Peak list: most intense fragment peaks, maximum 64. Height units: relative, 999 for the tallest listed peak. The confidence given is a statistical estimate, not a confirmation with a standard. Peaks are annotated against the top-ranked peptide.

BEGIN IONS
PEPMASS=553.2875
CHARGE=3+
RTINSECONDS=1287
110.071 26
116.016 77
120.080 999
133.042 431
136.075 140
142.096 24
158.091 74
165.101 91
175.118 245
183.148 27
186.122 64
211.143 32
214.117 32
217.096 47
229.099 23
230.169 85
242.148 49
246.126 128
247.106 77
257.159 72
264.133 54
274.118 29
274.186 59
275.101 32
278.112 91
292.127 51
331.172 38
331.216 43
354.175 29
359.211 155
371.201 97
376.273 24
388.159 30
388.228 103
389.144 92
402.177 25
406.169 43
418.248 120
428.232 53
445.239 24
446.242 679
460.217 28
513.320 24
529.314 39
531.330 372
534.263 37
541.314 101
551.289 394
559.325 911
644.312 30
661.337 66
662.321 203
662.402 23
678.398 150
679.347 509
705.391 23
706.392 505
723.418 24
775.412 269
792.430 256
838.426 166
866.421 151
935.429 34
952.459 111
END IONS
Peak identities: 175.118 is y1+ +R; 274.186 is y2+ +V; 388.228 is y3+ +N; 551.289 is y4+ +Y; 679.347 is y5+ +Q; 792.430 is y6+ +I; 952.459 is y7+ +C[Carbamidomethyl]; 359.211 is b1+ +[TMT6plex]-E; 446.242 is b2+ +S; 559.325 is b3+ +I; 706.392 is b4+ +F; 866.421 is b5+ +C[Carbamidomethyl]; 158.091 is y1-NH3+; 257.159 is y2-NH3+; 371.201 is y3-NH3+; 534.263 is y4-NH3+; 662.321 is y5-NH3+; 935.429 is y7-NH3+; 428.232 is b2-H2O+; 541.314 is b3-H2O+; 331.216 is a1+; 418.248 is a2+; 531.330 is a3+; 678.398 is a4+; 838.426 is a5+; 186.122 is NV-CO internal; 214.117 is NV internal; 242.148 is IQ internal; 246.126 is C[Carbamidomethyl]I-CO internal; 264.133 is QY-CO internal; 274.118 is C[Carbamidomethyl]I internal; 278.112 is YN internal; 292.127 is QY internal; 402.177 is C[Carbamidomethyl]IQ internal; 406.169 is QYN internal; 120.080 is immonium F; 133.042 is immonium C(cam); 136.075 is immonium Y; 230.169 is whole tag
Top hit: [TMT6plex]-ESIFC[Carbamidomethyl]IQYNVR
Probability correct: 99%
Mods: a TMT 6/10/11-plex tag on the N-terminus and carbamidomethylation on C5
Calculated monoisotopic mass: 1656.8497 Da
Bonds covered: 10 of 10
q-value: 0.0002
Observed mass: 1656.841 Da
Order not fixed by the main ion series: none

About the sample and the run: Cleavage enzyme: trypsin. Peptides were fragmented with HCD.